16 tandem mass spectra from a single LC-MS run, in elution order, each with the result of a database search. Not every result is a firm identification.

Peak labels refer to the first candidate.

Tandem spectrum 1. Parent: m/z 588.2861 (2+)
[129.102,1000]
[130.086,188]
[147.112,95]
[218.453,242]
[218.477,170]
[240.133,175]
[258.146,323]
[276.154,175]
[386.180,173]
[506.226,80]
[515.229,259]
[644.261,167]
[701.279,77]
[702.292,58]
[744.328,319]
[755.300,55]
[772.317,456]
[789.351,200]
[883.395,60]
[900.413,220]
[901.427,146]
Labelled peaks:
- y1 +K, 147.112
- y2 +E, 276.154
- b3 +RND, 386.180
- b5 +EE, 644.261
- b6 +G, 701.279
- b7 +A, 772.317
- b8 +K, 900.413
- y1-H2O, 129.102
- y1-NH3, 130.086
- y2-H2O, 258.146
- b7-NH3, 755.300
- b8-NH3, 883.395
- b9-H2O++, 506.226
- a7, 744.328
Putative IDs:
* RNDEEGAKEK (0.98)
Chemical formula: C46H78N16O20
Theoretical neutral mass: 1174.5578 Da
Bond coverage: 6 of 9
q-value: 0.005
Observed mass: 1174.558 Da
Order taken from the database: R1-D3

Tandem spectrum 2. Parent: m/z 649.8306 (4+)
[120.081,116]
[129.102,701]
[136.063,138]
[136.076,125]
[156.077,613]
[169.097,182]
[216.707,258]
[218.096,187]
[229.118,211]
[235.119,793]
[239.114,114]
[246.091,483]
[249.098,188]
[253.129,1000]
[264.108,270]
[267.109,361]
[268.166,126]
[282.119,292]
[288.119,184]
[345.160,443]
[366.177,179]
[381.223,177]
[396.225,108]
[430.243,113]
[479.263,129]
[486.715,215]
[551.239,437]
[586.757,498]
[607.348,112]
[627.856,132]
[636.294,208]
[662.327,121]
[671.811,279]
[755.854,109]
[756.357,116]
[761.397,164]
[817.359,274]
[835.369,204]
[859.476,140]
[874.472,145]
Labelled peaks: -
Putative IDs: no peptide assigned
Observed mass: 2595.293 Da

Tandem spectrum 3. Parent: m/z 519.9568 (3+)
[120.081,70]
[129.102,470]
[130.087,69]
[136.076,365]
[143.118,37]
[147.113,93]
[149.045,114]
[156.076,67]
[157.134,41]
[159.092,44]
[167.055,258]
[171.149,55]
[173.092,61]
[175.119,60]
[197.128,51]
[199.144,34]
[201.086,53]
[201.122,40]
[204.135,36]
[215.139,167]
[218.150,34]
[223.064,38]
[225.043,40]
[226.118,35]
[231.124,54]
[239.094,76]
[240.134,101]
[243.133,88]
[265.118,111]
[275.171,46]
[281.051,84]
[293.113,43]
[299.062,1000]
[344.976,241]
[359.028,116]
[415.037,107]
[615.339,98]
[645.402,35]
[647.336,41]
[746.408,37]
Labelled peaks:
- y1 +K, 147.113
- y2 +G, 204.135
- y3 +A, 275.171
- b2 +YE, 293.113
- y1-H2O, 129.102
- y1-NH3, 130.087
- a2, 265.118
- imm(Y), 136.076
Putative IDs:
* YEIEKHLLEKAGK (0.75)
* another sequence or form (0.25)
Observed mass: 1556.849 Da

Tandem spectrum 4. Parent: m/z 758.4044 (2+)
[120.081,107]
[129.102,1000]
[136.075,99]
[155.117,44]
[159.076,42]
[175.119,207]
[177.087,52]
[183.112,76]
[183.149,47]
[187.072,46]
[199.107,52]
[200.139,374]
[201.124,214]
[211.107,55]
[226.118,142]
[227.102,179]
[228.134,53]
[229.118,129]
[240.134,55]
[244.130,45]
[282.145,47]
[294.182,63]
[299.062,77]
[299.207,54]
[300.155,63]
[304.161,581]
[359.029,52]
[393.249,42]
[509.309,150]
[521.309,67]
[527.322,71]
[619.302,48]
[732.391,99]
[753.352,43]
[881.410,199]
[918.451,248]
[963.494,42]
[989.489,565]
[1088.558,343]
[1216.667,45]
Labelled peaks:
- y1 +R, 175.119
- y2 +E, 304.161
- y5 +TVD, 619.302
- y6 +L, 732.391
- y8 +GE, 918.451
- y9 +A, 989.489
- y10 +V, 1088.558
- y11 +K, 1216.667
- b2 +EV, 229.118
- b3 +A, 300.155
- b5 +KV, 527.322
- b2-H2O, 211.107
- b3-H2O, 282.145
- b5-H2O, 509.309
- a2, 201.124
- int(GE-CO), 159.076
- int(GE), 187.072
- int(AK), 200.139
- int(VAG), 228.134
- int(VAK), 299.207
Putative IDs:
* EVAKVAGELTVDER (0.99)
Chemical formula: C64H110N18O24
Theoretical neutral mass: 1514.7940 Da
Bond coverage: 9 of 13
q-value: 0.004
Observed mass: 1514.794 Da
Order taken from the database: E1-V2, G7-E8, T10-D12

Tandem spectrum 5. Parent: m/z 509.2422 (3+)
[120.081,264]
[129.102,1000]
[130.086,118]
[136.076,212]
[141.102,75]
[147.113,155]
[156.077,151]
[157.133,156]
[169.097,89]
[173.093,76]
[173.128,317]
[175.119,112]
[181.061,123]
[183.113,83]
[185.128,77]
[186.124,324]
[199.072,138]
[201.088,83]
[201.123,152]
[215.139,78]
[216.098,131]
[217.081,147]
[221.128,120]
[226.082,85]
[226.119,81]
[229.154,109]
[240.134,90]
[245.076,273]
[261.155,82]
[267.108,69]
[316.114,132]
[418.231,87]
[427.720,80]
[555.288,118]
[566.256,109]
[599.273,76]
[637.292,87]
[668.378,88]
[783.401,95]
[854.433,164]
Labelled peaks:
- y1 +K, 147.113
- y4 +EAA, 418.231
- y5 +H, 555.288
- y6 +L, 668.378
- y7 +D, 783.401
- y8 +A, 854.433
- y8++, 427.720
- y1-H2O, 129.102
- y1-NH3, 130.086
- y2-NH3, 201.123
- b2-H2O, 226.082
- a2, 216.098
- int(DEA), 316.114
Putative IDs:
* NEDEALADLHEAAK (0.90)
Chemical formula: C63H100N18O26
Theoretical neutral mass: 1524.7056 Da
Bond coverage: 6 of 13
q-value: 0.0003
Observed mass: 1524.705 Da
Order taken from the database: N1-L6, E11-A13

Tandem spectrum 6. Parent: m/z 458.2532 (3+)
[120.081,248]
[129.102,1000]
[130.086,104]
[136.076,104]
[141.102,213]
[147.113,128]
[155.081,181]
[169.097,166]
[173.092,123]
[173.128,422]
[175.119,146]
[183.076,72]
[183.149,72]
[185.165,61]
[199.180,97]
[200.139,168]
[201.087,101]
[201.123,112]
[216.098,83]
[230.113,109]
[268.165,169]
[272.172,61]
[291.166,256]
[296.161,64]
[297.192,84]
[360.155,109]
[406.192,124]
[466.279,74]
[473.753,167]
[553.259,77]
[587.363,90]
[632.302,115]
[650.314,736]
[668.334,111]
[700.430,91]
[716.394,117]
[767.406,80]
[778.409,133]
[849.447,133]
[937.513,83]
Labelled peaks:
- y1 +K, 147.113
- y3 +GS, 291.166
- y4 +D, 406.192
- y5 +F, 553.259
- y6 +P, 650.314
- y7 +K, 778.409
- y8 +A, 849.447
- y9++ +P, 473.753
- b2 +EA, 201.087
- y1-H2O, 129.102
- y1-NH3, 130.086
- y6-H2O, 632.302
- b2-H2O, 183.076
- b3-H2O, 296.161
- a2, 173.092
- int(PAK), 297.192
- int(PFD), 360.155
- imm(F), 120.081
Putative IDs:
* EAILPAKPFDGSK (0.99)
Chemical formula: C63H101N15O19
Theoretical neutral mass: 1371.7398 Da
Bond coverage: 9 of 12
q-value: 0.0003
Observed mass: 1371.738 Da
Order taken from the database: E1-A2, G11-S12

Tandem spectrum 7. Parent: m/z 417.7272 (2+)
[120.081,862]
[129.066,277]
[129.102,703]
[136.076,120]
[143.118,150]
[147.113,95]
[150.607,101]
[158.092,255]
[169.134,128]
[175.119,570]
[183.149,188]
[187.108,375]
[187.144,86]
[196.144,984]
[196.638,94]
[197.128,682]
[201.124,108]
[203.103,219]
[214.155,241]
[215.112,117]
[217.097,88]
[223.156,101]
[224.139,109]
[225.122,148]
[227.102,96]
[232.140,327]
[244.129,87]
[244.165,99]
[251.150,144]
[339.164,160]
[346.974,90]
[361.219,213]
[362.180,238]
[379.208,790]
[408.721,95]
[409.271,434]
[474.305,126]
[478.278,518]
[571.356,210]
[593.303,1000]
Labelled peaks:
- y1 +R, 175.119
- y3 +GF, 379.208
- y4 +V, 478.278
- y5 +D, 593.303
- y1-NH3, 158.092
- y3-NH3, 362.180
- b2-H2O, 224.139
- b2-NH3, 225.122
- b3-H2O, 339.164
- a2, 214.155
- p-H2O++, 408.721
- imm(F), 120.081
Putative IDs:
* QLDVGFR (0.80)
* another sequence or form (0.20)
Observed mass: 833.440 Da

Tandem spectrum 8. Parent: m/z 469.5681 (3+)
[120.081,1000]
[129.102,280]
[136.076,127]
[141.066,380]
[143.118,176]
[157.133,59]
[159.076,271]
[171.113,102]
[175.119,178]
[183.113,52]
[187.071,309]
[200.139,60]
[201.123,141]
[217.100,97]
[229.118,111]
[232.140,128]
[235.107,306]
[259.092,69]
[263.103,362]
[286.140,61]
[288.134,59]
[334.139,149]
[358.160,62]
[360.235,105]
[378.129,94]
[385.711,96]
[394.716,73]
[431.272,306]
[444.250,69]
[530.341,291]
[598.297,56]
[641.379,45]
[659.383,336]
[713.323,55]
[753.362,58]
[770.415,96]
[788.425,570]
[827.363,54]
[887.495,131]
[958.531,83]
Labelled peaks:
- y1 +R, 175.119
- y2 +G, 232.140
- y3 +K, 360.235
- y4 +A, 431.272
- y5 +V, 530.341
- y6 +E, 659.383
- y7 +E, 788.425
- y7++, 394.716
- y8 +V, 887.495
- y8++, 444.250
- y9 +A, 958.531
- b2 +AD, 187.071
- b3 +F, 334.139
- y6-H2O, 641.379
- y7-H2O, 770.415
- y7-H2O++, 385.711
- a2, 159.076
- int(AV-CO), 143.118
- int(AV), 171.113
- int(AK), 200.139
- int(VE-CO), 201.123
- int(VE), 229.118
- int(DF-CO), 235.107
- int(EE), 259.092
- int(DF), 263.103
- int(DAV), 286.140
- int(VEE), 358.160
- int(DFD), 378.129
- imm(F), 120.081
Putative IDs:
* ADFDAVEEVAKGR (0.99)
Chemical formula: C60H95N17O22
Theoretical neutral mass: 1405.6838 Da
Bond coverage: 11 of 12
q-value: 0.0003
Observed mass: 1405.682 Da
Order taken from the database: A1-D2

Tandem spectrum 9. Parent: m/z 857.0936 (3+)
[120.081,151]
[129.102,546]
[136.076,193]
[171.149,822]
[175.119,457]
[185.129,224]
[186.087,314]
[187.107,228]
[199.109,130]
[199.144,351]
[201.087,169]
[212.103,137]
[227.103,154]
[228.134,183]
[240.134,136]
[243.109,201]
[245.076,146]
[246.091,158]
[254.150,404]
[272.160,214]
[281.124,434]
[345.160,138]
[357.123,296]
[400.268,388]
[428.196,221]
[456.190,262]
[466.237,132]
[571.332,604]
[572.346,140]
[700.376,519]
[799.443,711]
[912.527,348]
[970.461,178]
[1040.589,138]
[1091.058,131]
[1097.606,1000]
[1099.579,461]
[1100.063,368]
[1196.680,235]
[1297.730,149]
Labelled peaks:
- y1 +R, 175.119
- y3 +PK, 400.268
- y5 +GN, 571.332
- y6 +E, 700.376
- y7 +V, 799.443
- y8 +I, 912.527
- y9 +Q, 1040.589
- y10 +G, 1097.606
- y11 +V, 1196.680
- y12 +T, 1297.730
- b2 +VV, 199.144
- a2, 171.149
- int(QG), 186.087
- int(NP), 212.103
- int(VQ), 228.134
- int(QGG), 243.109
- int(DE), 245.076
- int(GGM), 246.091
- int(GGMV), 345.160
Putative IDs:
* VVQGGMVADEDGNTVGQIVEGNPKR (0.90)
Chemical formula: C106H177N33O39S
Theoretical neutral mass: 2568.2602 Da
Bond coverage: 11 of 24
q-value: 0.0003
Observed mass: 2568.259 Da
Order taken from the database: Q3-N13, G21-N22, P23-K24

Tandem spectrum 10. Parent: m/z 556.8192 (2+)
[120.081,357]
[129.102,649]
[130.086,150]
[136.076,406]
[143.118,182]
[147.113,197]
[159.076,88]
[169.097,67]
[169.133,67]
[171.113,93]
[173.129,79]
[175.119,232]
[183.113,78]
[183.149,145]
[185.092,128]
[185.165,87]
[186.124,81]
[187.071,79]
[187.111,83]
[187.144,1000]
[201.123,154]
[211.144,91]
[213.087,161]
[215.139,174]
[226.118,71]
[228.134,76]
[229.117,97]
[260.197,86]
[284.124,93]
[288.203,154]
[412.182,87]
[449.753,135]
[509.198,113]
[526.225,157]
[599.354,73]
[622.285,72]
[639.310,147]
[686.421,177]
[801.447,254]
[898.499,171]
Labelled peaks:
- y1 +K, 147.113
- y2 +L, 260.197
- y6, 686.421
- y7 +D, 801.447
- y8 +P, 898.499
- y8++, 449.753
- b2 +TL, 215.139
- y1-H2O, 129.102
- y1-NH3, 130.086
- a2, 187.144
- int(PDA), 284.124
- int(PDAQ), 412.182
- int(PDAQN), 526.225
- int(PDAQNI), 639.310
Putative IDs:
* TLPDAQNILK (0.90)
Chemical formula: C49H85N13O16
Theoretical neutral mass: 1111.6237 Da
Bond coverage: 5 of 9
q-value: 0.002
Observed mass: 1111.624 Da
Order taken from the database: T1-L2, A5-I8

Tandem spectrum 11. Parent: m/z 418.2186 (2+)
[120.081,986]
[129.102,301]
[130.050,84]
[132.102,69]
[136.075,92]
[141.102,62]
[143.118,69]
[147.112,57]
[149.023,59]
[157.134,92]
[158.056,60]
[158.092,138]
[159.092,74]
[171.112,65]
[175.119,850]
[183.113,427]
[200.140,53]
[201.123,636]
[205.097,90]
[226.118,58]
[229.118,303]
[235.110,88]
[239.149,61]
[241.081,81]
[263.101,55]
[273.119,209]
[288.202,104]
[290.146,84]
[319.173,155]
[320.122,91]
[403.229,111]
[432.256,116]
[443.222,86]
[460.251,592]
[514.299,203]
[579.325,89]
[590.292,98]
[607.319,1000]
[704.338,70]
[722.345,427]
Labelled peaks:
- y1 +R, 175.119
- y2 +D, 290.146
- y3 +L, 403.229
- y4 +G, 460.251
- y5 +F, 607.319
- y6 +D, 722.345
- b2 +LD, 229.118
- y1-NH3, 158.092
- y2-NH3, 273.119
- y4-NH3, 443.222
- y5-NH3, 590.292
- y6-H2O, 704.338
- a2, 201.123
- int(GL-CO), 143.118
- int(GL), 171.112
- int(FG), 205.097
- int(DF-CO), 235.110
- int(DF), 263.101
- int(DFG), 320.122
- imm(F), 120.081
Putative IDs:
* LDFGLDR (0.98)
Chemical formula: C37H58N10O12
Theoretical neutral mass: 834.4236 Da
Bond coverage: 6 of 6
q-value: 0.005
Observed mass: 834.423 Da
Order taken from the database: none

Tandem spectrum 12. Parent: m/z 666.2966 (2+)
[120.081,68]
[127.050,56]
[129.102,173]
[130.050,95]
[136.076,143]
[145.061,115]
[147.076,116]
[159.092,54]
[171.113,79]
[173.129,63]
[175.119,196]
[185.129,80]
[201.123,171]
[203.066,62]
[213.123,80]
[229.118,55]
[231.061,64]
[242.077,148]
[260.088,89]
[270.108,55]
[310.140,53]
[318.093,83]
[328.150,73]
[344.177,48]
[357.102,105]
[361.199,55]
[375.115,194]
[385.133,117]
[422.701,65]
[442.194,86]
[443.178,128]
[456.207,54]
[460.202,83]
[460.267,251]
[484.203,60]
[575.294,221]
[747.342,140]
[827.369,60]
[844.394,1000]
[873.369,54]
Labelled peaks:
- y1 +R, 175.119
- y2 +W, 361.199
- y3 +V, 460.267
- y4 +D, 575.294
- y6 +GD, 747.342
- y7 +P, 844.394
- y7++, 422.701
- b2 +GS, 145.061
- b3 +D, 260.088
- b4 +D, 375.115
- y7-NH3, 827.369
- b2-H2O, 127.050
- b3-H2O, 242.077
- b4-H2O, 357.102
- int(DL-CO), 201.123
- int(SD), 203.066
- int(DL), 229.118
- int(DD), 231.061
- int(PGD), 270.108
- int(SDD), 318.093
- int(PGDD), 385.133
- int(PGDDV), 484.203
- imm(W), 159.092
Putative IDs:
* GSDDLPGDDVWR (0.99)
Chemical formula: C56H82N16O22
Theoretical neutral mass: 1330.5790 Da
Bond coverage: 9 of 11
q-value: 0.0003
Observed mass: 1330.579 Da
Order taken from the database: G1-S2, G7-D8

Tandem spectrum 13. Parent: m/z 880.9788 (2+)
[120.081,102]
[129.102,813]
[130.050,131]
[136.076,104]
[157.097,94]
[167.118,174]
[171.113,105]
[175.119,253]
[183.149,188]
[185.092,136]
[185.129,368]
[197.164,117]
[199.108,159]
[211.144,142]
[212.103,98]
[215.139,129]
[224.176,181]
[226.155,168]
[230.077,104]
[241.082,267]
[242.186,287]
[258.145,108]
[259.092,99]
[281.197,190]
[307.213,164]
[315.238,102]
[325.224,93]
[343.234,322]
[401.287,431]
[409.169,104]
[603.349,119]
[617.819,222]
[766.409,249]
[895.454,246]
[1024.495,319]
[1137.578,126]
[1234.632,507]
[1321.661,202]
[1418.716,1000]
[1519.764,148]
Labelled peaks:
- y1 +R, 175.119
- y3 +IL, 401.287
- y5 +SD, 603.349
- y6 +Y, 766.409
- y7 +E, 895.454
- y8 +E, 1024.495
- y9 +L, 1137.578
- y10 +P, 1234.632
- y10++, 617.819
- y11 +S, 1321.661
- y12 +P, 1418.716
- y13 +T, 1519.764
- b2 +KL, 242.186
- b3 +T, 343.234
- b2-H2O, 224.176
- b3-H2O, 325.224
- a3, 315.238
- int(PS-CO), 157.097
- int(TP-CO), 171.113
- int(PL-CO), 183.149
- int(PS), 185.092
- int(TP), 199.108
- int(PL), 211.144
- int(LT), 215.139
- int(EE-H2O), 241.082
- int(EE), 259.092
- imm(Y), 136.076
Putative IDs:
* KLTPSPLEEYSDILR (0.99)
Chemical formula: C79H129N19O26
Theoretical neutral mass: 1759.9356 Da
Bond coverage: 11 of 14
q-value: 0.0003
Observed mass: 1759.943 Da
Order taken from the database: K1-L2, S11-D12

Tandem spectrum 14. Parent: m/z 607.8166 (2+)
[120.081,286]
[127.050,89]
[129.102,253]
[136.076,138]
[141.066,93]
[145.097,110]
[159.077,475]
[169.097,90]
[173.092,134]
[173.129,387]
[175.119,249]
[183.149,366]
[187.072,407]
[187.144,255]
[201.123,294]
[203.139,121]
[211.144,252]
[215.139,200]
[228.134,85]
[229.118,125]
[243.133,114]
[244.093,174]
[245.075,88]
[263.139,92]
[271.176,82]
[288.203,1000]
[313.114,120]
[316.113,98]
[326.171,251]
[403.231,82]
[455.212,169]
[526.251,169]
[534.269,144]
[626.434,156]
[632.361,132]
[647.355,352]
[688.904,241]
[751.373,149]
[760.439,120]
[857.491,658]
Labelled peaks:
- y1 +R, 175.119
- y2 +L, 288.203
- y3 +D, 403.231
- y4 +M, 534.269
- y5 +L, 647.355
- y6 +I, 760.439
- y7 +P, 857.491
- b2 +DA, 187.072
- b3 +G, 244.093
- y2-NH3, 271.176
- a2, 159.077
- int(PI-CO), 183.149
- int(DL-CO), 201.123
- int(PI), 211.144
- int(DL), 229.118
Putative IDs:
* DAGNPILMDLR (0.99)
Chemical formula: C51H87N15O17S
Theoretical neutral mass: 1213.6125 Da
Bond coverage: 9 of 10
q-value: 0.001
Observed mass: 1213.619 Da
Order taken from the database: D1-A2

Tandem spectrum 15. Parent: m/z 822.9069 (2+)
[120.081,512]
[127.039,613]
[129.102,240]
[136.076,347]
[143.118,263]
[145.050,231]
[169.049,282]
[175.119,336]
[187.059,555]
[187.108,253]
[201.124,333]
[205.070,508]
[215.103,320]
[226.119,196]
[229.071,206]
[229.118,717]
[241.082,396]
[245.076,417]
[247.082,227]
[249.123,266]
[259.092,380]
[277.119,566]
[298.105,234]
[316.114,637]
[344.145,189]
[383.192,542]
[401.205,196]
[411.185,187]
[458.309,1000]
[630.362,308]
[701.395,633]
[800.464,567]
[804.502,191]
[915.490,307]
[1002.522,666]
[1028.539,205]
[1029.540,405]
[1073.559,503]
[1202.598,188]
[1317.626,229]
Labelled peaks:
- y1 +R, 175.119
- y4 +LGI, 458.309
- y6 +GD, 630.362
- y7 +A, 701.395
- y8 +V, 800.464
- y9 +D, 915.490
- y10 +S, 1002.522
- y11 +A, 1073.559
- y12 +E, 1202.598
- y13 +D, 1317.626
- b2 +LD, 229.118
- a2, 201.124
- int(DEA-H2O), 298.105
- int(DEA), 316.114
- int(VDE), 344.145
Putative IDs:
* LDVDEASDVAGDLGIR (0.99)
Chemical formula: C68H113N19O28
Theoretical neutral mass: 1643.8002 Da
Bond coverage: 11 of 15
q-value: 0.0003
Observed mass: 1643.799 Da
Order taken from the database: L1-D2, G11-D12, L13-I15

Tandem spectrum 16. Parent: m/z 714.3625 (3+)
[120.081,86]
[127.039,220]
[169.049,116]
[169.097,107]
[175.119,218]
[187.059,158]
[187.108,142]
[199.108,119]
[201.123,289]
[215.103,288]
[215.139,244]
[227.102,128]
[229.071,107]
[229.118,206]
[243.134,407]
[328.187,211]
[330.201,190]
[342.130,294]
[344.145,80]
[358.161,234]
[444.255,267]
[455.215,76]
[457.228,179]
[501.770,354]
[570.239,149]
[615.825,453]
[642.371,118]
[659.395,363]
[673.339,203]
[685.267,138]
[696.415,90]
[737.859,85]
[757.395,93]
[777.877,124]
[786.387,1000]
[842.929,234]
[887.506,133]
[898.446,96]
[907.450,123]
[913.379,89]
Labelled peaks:
- y1 +R, 175.119
- y5, 659.395
- y5++, 330.201
- y7 +LD, 887.506
- y7++, 444.255
- y8++ +D, 501.770
- y10++ +LD, 615.825
- y11++ +D, 673.339
- y12++ +E, 737.859
- y13++ +P, 786.387
- y14++ +L, 842.929
- y15++ +E, 907.450
- b2 +VD, 215.103
- b3 +I, 328.187
- b4 +E, 457.228
- y5-NH3, 642.371
- y6-NH3, 757.395
- y13-NH3++, 777.877
- y15-H2O++, 898.446
- a2, 187.108
- int(PE-CO), 199.108
- int(DI-CO), 201.123
- int(IE-CO), 215.139
- int(PE), 227.102
- int(DI), 229.118
- int(IE), 243.134
- int(PED), 342.130
- int(DLD), 344.145
- int(DIE), 358.161
- int(LPED), 455.215
- int(PEDLD), 570.239
- int(PEDLDD), 685.267
Putative IDs:
* VDIELPEDLDDLDSQRIR (0.99)
Chemical formula: C90H149N25O35
Theoretical neutral mass: 2140.0648 Da
Bond coverage: 11 of 17
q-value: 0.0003
Observed mass: 2140.066 Da
Order taken from the database: V1-D2, L9-D10, L12-D13, S14-I17

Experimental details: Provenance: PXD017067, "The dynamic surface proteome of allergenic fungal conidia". The study profiles surface-exposed and secreted proteins of allergenic fungal conidia by trypsin shaving, comparing the Aspergillus fumigatus surface proteome across growth temperatures and germination stages, and extends the comparison to Alternaria alternata, Penicillium rubens and Cladosporium herbarum. Sample details: organism: Alternaria alternata; material: resting conidia. enzyme=trypsin. The peptides were measured on Q Exactive.